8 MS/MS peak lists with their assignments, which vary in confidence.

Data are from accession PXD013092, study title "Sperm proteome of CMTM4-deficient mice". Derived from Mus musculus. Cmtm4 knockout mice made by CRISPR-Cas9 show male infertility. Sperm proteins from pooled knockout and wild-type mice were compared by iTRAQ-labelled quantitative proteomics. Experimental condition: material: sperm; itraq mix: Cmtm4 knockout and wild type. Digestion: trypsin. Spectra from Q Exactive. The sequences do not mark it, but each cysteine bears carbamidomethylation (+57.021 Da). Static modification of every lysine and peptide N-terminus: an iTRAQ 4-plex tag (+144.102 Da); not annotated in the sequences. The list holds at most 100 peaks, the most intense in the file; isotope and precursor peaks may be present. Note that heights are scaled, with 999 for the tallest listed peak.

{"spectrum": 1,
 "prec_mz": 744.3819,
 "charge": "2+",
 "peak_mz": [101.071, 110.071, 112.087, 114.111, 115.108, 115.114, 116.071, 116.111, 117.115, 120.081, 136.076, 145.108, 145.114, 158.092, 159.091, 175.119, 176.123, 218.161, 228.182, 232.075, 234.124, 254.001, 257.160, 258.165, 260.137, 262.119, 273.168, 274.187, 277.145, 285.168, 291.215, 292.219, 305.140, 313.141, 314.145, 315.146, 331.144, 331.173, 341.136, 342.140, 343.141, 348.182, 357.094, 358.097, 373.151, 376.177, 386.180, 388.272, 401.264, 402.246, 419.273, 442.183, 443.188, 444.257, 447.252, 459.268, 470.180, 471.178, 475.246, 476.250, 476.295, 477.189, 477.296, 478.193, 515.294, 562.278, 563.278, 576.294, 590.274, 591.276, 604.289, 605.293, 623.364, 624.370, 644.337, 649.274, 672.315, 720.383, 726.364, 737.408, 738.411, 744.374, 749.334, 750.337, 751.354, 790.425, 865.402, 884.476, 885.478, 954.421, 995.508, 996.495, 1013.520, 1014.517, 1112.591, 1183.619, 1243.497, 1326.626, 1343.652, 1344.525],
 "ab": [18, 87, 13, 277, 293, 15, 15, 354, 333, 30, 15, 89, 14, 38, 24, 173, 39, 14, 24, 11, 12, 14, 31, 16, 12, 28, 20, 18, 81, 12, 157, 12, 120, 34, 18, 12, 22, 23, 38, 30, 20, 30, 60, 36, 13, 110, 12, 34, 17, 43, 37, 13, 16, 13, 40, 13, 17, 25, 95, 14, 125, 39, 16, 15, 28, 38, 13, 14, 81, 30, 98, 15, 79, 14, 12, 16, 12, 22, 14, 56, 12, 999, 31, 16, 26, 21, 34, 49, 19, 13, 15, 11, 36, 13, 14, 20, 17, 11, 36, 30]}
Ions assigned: y_1 (291.215), y_2 (419.273), y_3 (476.295), y_4 (623.364), y_5 (737.408), y_6 (884.476), y_7 (1013.520), y_8 (1112.591), y_9 (1183.619), b_1 (305.140), b_2 (376.177), b_3 (475.246), b_4 (604.289), b_5 (751.354), b_6 (865.402), y_1-NH3 (274.187), y_2-H2O (401.264), y_2-NH3 (402.246), y_3-NH3 (459.268), y_5-NH3 (720.383), y_7-H2O (995.508), y_7-NH3 (996.495), a_1 (277.145), a_2 (348.182), a_3 (447.252), a_4 (576.294), int(FN-CO) (234.124), int(FN) (262.119), Imm-Q (101.071), Imm-F (120.081), cleaved tag (145.108), reporter ion (114.111), reporter ion (115.108), reporter ion (115.114), reporter ion (116.111), reporter ion (117.115), y_1+i (292.219), b_3+i (476.250), y_3+i (477.296), b_4+i (605.293), y_4+i (624.370), y_5+i (738.411), y_6+i (885.478), y_7+i (1014.517)
Proposed sequence: CAVEFNFGQK [very strong]
Modified residues: only the fixed ones
Precursor mass error: +0.7 ppm
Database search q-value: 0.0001
Protein match: Heterogeneous nuclear ribonucleoprotein U (Hnrnpu, Q8VEK3)
Protein positions: 429-438
Termini: one end was not made by the enzyme

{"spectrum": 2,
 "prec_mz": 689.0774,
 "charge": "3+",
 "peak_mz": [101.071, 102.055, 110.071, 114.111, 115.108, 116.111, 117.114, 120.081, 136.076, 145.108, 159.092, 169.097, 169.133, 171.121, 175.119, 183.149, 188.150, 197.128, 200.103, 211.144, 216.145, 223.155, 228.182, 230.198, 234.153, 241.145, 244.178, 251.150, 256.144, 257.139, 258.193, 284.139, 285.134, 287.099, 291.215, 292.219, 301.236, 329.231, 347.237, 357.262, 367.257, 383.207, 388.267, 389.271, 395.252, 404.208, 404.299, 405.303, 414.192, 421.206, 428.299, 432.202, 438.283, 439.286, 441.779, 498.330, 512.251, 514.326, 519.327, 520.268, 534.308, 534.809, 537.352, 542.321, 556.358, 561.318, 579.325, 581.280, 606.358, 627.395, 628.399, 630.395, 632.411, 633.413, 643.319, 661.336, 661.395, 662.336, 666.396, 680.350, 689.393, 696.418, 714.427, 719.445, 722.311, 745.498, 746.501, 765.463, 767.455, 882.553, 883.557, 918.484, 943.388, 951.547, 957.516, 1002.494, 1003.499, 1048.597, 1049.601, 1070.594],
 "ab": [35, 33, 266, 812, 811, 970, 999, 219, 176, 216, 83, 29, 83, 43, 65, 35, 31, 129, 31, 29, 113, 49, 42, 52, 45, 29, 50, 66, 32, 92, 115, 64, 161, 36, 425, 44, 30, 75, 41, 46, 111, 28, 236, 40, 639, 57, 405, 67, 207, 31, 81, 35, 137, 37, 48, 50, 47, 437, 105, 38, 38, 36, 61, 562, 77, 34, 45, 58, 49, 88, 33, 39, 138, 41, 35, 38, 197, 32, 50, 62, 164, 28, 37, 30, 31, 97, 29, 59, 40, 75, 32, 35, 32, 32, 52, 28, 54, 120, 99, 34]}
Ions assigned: y_1 (291.215), y_2 (404.299), y_3 (519.327), y_4 (632.411), y_5 (745.498), y_6 (882.553), y_6^2 (441.779), b_1 (244.178), b_2 (357.262), b_3 (428.299), b_4 (556.358), b_5 (627.395), b_6 (714.427), b_9 (957.516), b_10 (1070.594), b_6-H2O (696.418), b_7-H2O (767.455), Imm-Q (101.071), Imm-H (110.071), cleaved tag (145.108), reporter ion (114.111), reporter ion (115.108), reporter ion (116.111), reporter ion (117.114), y_1+i (292.219), y_2+i (405.303), b_5+i (628.399), y_4+i (633.413), y_5+i (746.501), y_6+i (883.557)
Proposed sequence: VLAQASAN[Deamidated]GIIHLLDLK [strong]
Modified residues: deamidation on N8
Precursor mass error: -4.0 ppm
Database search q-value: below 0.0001
Protein match: Sperm-associated antigen 16 protein (Spag16, Q8K450)
Protein positions: 584-600

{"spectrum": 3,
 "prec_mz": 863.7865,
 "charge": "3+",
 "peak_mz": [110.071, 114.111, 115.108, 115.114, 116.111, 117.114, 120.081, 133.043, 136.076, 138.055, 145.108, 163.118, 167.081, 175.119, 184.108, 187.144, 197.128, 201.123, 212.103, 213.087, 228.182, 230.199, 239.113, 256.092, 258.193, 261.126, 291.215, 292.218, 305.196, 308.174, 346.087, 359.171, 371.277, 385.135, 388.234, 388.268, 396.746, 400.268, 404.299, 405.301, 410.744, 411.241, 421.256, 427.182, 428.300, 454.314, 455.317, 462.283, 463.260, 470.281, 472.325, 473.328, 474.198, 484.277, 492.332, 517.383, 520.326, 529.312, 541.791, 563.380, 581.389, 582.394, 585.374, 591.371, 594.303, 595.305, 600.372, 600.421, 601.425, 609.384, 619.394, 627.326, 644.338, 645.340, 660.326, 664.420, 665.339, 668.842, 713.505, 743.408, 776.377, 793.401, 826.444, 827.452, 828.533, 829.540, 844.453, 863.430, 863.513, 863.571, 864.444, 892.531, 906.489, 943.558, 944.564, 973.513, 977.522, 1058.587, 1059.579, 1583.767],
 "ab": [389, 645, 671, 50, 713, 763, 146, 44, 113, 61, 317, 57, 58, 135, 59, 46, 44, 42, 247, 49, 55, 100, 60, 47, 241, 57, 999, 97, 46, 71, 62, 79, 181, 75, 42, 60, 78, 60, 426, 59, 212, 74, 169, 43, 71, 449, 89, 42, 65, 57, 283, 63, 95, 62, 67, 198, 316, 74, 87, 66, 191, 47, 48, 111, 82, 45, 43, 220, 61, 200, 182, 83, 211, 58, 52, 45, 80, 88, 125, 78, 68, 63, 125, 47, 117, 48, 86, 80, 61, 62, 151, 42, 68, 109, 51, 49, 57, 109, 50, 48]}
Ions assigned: y_1 (291.215), y_3 (463.260), y_4 (594.303), y_5 (665.339), y_6 (793.401), y_7 (906.489), y_8 (977.522), b_1 (258.193), b_3 (400.268), b_4 (529.312), b_5 (644.338), b_6 (743.408), b_7 (844.453), y_2-H2O (388.234), y_6-NH3 (776.377), b_7-H2O (826.444), b_8-H2O (973.513), a_1 (230.199), Imm-H (110.071), Imm-F (120.081), cleaved tag (145.108), reporter ion (114.111), reporter ion (115.108), reporter ion (115.114), reporter ion (116.111), reporter ion (117.114), y_1+i (292.218), y_4+i (595.305), b_5+i (645.340), b_7-H2O+i (827.452)
Proposed sequence: LAAEDVTFIGPDTHAIQAMGDK with an M+1 precursor [strong]
Modified residues: only the fixed ones
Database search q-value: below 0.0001
Protein match: Propionyl-CoA carboxylase alpha chain, mitochondrial (Pcca, Q91ZA3)
Protein positions: 152-173

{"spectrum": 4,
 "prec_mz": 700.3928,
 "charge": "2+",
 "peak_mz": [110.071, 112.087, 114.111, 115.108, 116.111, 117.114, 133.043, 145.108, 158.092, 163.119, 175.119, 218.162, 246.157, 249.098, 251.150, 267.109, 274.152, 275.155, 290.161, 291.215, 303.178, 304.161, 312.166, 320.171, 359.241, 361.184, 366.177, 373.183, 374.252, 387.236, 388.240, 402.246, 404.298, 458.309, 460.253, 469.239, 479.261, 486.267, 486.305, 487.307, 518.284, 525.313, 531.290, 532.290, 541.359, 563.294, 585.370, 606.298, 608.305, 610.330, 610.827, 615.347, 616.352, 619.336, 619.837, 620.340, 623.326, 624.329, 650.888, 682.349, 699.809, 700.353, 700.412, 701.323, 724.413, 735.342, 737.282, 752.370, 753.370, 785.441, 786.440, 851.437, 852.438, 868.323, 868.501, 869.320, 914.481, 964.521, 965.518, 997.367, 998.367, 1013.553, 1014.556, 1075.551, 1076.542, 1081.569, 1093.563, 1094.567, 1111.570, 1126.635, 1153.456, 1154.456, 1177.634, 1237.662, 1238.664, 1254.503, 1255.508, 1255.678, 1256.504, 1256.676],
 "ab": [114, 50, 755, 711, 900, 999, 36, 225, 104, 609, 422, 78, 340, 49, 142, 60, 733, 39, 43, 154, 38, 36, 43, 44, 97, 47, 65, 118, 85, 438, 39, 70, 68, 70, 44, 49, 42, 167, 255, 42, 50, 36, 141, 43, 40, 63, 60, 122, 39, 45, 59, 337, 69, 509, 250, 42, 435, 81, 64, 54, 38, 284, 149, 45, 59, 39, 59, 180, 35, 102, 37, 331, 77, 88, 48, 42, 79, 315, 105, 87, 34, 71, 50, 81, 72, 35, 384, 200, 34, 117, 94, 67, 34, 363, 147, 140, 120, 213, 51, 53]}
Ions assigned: y_1 (291.215), y_2 (404.298), y_3 (541.359), y_6 (868.501), b_1 (274.152), b_2 (361.184), b_3 (460.253), b_4 (531.290), b_5-H2O (610.330), a_1 (246.157), Imm-H (110.071), cleaved tag (145.108), reporter ion (114.111), reporter ion (115.108), reporter ion (116.111), reporter ion (117.114), b_1+i (275.155), b_4+i (532.290)
Proposed sequence: ESVAPTEHLK with an M+1 precursor [moderate]

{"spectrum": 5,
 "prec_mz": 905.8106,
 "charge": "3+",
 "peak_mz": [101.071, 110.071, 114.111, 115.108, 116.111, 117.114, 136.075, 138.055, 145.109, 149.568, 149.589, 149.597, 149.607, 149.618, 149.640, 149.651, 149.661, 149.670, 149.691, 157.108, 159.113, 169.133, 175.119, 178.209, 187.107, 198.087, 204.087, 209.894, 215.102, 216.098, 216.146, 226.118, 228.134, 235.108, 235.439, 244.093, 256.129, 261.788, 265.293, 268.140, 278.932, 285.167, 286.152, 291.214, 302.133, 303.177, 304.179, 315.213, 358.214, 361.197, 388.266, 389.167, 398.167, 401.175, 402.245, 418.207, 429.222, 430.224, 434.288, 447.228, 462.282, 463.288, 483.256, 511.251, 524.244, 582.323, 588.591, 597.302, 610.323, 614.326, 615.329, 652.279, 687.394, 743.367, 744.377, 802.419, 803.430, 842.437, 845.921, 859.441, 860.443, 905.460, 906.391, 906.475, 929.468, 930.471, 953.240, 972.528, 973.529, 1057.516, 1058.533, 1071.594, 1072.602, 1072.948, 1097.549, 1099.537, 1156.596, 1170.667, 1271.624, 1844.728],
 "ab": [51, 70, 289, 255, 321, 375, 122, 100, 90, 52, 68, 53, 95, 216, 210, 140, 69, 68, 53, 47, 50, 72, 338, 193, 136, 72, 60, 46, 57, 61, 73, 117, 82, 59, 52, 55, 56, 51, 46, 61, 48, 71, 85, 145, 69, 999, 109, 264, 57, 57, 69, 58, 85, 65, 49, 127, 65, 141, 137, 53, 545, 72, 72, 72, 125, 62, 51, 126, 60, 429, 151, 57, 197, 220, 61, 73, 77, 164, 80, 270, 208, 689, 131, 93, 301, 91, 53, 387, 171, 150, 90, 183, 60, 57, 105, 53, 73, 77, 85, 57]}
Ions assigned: y_1 (175.119), y_2 (303.177), y_3 (418.207), y_5 (614.326), y_6 (743.367), y_7 (842.437), y_8 (929.468), y_9 (1057.516), y_10 (1156.596), y_11 (1271.624), b_1 (216.146), b_2 (315.213), b_3 (462.282), b_5 (687.394), b_6 (802.419), b_7 (859.441), b_8 (972.528), b_9 (1071.594), b_10 (1170.667), y_1-H2O (157.108), y_2-H2O (285.167), y_2-NH3 (286.152), y_3-NH3 (401.175), y_5-NH3 (597.302), a_3 (434.288), int(VS-CO) (159.113), int(VS) (187.107), int(QS-H2O) (198.087), int(VD) (215.102), int(QS) (216.098), int(PQ) (226.118), int(VQ) (228.134), int(QN[Deamidated]) (244.093), int(SVD) (302.133), int(SSVD) (389.167), int(PQN[Deamidated]G) (398.167), int(PQN[Deamidated]GL) (511.251), int(PQN[Deamidated]GLV) (610.323), Imm-Q (101.071), cleaved tag (145.109), reporter ion (114.111), reporter ion (115.108), reporter ion (116.111), reporter ion (117.114), y_2+i (304.179), b_3+i (463.288), y_5+i (615.329), y_6+i (744.377), b_7+i (860.443), y_8+i (930.471), b_8+i (973.529), b_9+i (1072.602)
Proposed sequence: AVFPQN[Deamidated]GLVVSSVDVQSVEPVDQR with an M+1 precursor [strong]
Modified residues: deamidation on N6
Protein match: Major vault protein (Mvp, Q9EQK5)
Protein positions: 626-649

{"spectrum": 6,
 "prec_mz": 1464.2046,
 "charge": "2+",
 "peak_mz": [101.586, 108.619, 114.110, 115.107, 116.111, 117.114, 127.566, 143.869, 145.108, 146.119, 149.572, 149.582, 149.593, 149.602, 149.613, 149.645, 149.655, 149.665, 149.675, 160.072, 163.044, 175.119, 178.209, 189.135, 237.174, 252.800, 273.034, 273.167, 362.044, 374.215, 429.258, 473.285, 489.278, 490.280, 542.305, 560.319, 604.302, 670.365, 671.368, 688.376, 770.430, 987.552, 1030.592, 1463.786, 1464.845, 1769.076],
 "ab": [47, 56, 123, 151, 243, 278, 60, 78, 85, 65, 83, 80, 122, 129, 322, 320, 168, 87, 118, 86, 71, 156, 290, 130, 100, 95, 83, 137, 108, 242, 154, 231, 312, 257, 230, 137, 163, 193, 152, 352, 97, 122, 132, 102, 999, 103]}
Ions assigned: y_1 (175.119), y_4 (489.278), y_5 (604.302), b_1 (273.167), b_2 (374.215), b_3 (473.285), b_4 (560.319), b_5 (688.376), b_4-H2O (542.305), b_5-H2O (670.365), cleaved tag (145.108), reporter ion (114.110), reporter ion (115.107), reporter ion (116.111), reporter ion (117.114), b_5-H2O+i (671.368)
Proposed sequence: QTVSQWLQTLSGMSASDELDDSQVR with an M+2 precursor [strong]
Modified residues: only the fixed ones
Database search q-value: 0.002
Protein match: Vacuolar protein sorting-associated protein 28 homolog (Vps28, Q9D1C8)
Protein positions: 178-202

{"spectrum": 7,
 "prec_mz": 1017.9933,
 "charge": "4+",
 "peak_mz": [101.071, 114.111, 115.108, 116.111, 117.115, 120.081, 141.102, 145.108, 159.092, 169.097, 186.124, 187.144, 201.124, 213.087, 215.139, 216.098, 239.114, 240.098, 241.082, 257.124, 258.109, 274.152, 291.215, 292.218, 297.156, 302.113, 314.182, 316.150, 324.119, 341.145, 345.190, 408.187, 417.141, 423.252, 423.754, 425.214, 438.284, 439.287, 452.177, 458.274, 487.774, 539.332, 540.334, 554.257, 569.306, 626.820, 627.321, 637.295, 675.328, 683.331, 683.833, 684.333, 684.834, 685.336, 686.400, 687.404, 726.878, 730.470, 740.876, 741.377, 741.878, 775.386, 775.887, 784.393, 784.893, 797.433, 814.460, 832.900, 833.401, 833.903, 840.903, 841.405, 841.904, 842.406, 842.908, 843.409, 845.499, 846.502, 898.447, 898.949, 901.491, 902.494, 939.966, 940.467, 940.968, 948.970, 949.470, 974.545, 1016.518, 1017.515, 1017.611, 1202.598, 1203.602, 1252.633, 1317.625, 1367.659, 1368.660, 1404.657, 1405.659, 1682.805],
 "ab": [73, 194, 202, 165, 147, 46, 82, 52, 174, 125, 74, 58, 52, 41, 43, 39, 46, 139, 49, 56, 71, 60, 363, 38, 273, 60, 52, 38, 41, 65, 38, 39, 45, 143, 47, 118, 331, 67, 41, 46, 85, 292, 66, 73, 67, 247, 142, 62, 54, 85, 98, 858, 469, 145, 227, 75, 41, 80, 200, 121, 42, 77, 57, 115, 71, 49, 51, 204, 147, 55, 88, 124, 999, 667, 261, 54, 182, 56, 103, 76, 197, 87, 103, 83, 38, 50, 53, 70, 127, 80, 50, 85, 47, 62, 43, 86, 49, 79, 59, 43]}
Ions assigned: y_1 (291.215), y_2 (438.284), y_3 (539.332), y_4 (686.400), y_5 (814.460), y_6 (901.491), y_8 (1202.598), y_9 (1317.625), y_10 (1404.657), b_1 (274.152), b_2 (345.190), b_3 (458.274), b_4 (730.470), b_5 (845.499), b_5^2 (423.252), b_6 (974.545), b_6^2 (487.774), b_7^2 (569.306), b_8 (1252.633), b_8^2 (626.820), b_9 (1367.659), b_9^2 (684.333), b_10^2 (740.876), b_11^2 (784.393), b_12 (1682.805), b_12^2 (841.904), b_13^2 (898.447), b_14^2 (948.970), y_5-NH3 (797.433), b_9-H2O^2 (675.328), b_11-H2O^2 (775.386), b_12-H2O^2 (832.900), b_14-H2O^2 (939.966), int(PA-CO) (141.102), int(PA) (169.097), int(LT-CO) (187.144), int(LS) (201.124), int(LT) (215.139), int(SQ) (216.098), int(QE-H2O) (240.098), int(QQ) (257.124), int(QE) (258.109), int(PAQ) (297.156), int(DW) (302.113), int(DLS) (316.150), int(DWD) (417.141), int(PAQQ) (425.214), int(PAQQE) (554.257), Imm-Q (101.071), Imm-F (120.081), Imm-W (159.092), cleaved tag (145.108), reporter ion (114.111), reporter ion (115.108), reporter ion (116.111), reporter ion (117.115), y_1+i (292.218), b_5^2+i (423.754), y_2+i (439.287), y_3+i (540.334), b_8^2+i (627.321), b_9^2+i (684.834), b_9^2+2i (685.336), y_4+i (687.404), b_10^2+i (741.377), b_10^2+2i (741.878), b_11-H2O^2+i (775.887), b_11^2+i (784.893), b_12-H2O^2+i (833.401), b_12-H2O^2+2i (833.903), b_12^2+i (842.406), b_12^2+2i (842.908), b_12^2+3i (843.409), b_5+i (846.502), b_13^2+i (898.949), y_6+i (902.494), b_14-H2O^2+i (940.467), b_14-H2O^2+2i (940.968), b_14^2+i (949.470), y_8+i (1203.602), b_9+i (1368.660), y_10+i (1405.659)
Proposed sequence: EALKDEYDDLSDLTPAQQETLSDWDSQFTFK with an M+1 precursor [moderate]; alternatively EALKDEYDDLSDLTPAQQ[Deamidated]ETLSDWDSQFTFK [very weak]; alternatively EALKDEYDDLSDLTPAQ[Deamidated]QETLSDWDSQFTFK [very weak]
Protein match: Membrane-associated progesterone receptor component 1 (Pgrmc1, O55022)
Protein positions: 133-163

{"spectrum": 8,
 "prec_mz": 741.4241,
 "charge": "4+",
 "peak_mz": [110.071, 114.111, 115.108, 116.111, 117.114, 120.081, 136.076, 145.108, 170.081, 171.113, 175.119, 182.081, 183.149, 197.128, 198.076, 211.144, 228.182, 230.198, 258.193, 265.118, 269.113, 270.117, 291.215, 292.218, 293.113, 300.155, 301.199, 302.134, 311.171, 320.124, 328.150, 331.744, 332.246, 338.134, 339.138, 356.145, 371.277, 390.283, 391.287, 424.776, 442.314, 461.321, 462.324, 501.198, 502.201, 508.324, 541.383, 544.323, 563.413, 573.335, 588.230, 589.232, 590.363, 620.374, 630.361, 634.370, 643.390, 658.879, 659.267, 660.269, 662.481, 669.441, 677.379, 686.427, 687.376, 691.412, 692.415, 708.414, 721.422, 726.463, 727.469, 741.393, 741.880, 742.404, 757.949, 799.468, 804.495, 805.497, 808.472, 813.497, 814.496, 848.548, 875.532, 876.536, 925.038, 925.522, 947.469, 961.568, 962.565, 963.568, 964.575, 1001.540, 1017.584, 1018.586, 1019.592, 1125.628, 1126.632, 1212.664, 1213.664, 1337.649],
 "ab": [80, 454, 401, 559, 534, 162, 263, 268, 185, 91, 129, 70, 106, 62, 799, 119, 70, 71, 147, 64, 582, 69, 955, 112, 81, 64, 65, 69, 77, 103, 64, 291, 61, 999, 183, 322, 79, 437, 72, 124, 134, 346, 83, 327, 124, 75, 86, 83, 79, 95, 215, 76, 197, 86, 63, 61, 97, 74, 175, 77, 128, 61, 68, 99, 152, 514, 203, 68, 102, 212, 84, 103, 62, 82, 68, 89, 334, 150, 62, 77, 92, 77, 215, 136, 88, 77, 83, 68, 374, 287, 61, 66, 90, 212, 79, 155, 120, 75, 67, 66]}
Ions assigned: y_1 (291.215), y_2 (563.413), y_3 (662.481), y_3^2 (331.744), y_5 (848.548), y_5^2 (424.776), y_12^2 (925.038), b_1 (258.193), b_2 (371.277), b_4 (573.335), b_5 (687.376), b_8 (1001.540), a_1 (230.198), cleaved tag (145.108), reporter ion (114.111), reporter ion (115.108), reporter ion (116.111), reporter ion (117.114), y_1+i (292.218), y_3^2+i (332.246)
Proposed sequence: IISN[Deamidated]NLSNIEELKEIDADVKK [weak]; alternatively IISNN[Deamidated]LSNIEELKEIDADVKK [weak]
Protein match: Pyruvate dehydrogenase E1 component subunit alpha, testis-specific form, mitochondrial (Pdha2, P35487)
Protein positions: 325-345